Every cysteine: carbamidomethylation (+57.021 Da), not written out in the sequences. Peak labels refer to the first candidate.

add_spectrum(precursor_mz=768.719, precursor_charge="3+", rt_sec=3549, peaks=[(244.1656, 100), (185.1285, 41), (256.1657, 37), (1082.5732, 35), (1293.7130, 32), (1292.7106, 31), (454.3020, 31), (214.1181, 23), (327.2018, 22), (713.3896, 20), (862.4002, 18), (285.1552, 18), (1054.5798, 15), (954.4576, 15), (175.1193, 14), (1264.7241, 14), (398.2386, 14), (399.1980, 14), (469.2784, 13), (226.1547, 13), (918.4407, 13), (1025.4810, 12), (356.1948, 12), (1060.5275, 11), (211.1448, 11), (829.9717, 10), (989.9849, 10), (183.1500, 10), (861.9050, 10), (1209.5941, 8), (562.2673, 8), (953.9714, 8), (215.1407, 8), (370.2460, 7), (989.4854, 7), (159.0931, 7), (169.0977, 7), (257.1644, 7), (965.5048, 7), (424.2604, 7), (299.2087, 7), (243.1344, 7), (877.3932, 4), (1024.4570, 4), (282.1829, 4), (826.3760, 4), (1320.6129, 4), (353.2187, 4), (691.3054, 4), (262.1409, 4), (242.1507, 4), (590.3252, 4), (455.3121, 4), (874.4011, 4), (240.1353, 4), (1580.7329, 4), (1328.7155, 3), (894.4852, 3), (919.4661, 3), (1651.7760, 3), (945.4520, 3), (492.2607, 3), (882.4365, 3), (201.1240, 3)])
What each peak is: y2 +DK at 262.1409; y3 +H at 399.1980; y4 +Y at 562.2673; y5 +E at 691.3054; y6 +W at 877.3932; y7 +F at 1024.4570; y12 at 1580.7329; y13 +A at 1651.7760; y13++ at 826.3760; y14++ +A at 861.9050; y15++ +L at 918.4407; y16++ +A at 953.9714; y17++ +A at 989.4854; y19++ +AA at 1060.5275; b2 +LA at 185.1285; b3 +A at 256.1657; b4 +A at 327.2018; b5 +A at 398.2386; b6 +A at 469.2784; y10-NH3 at 1320.6129; y16-NH3++ at 945.4520; a4 at 299.2087; a5 at 370.2460; int. AAA at 214.1181; int. AAAA at 285.1552; imm. W at 159.0931; y14++ M+1 at 862.4002; y17++ M+1 at 989.9849
Candidates:
1) LAAAAALAANEQGKFWEYHDK	99%
Mods: none | Chemical formula: C105H154N28O31 | Theoretical neutral mass: 2303.1335 Da | Backbone bonds with an ion: 14 of 20 | Protein: DSBA-like thioredoxin domain protein (MXAN_3206, Q1D7G6) | Location: 438-458

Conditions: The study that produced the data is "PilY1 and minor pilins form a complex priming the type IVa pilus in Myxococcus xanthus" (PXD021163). The biological source of the sample is Myxococcus xanthus DK 1622. The sample: strain: DK1622 derivative. Enzyme: trypsin. Analysis was carried out on Q Exactive.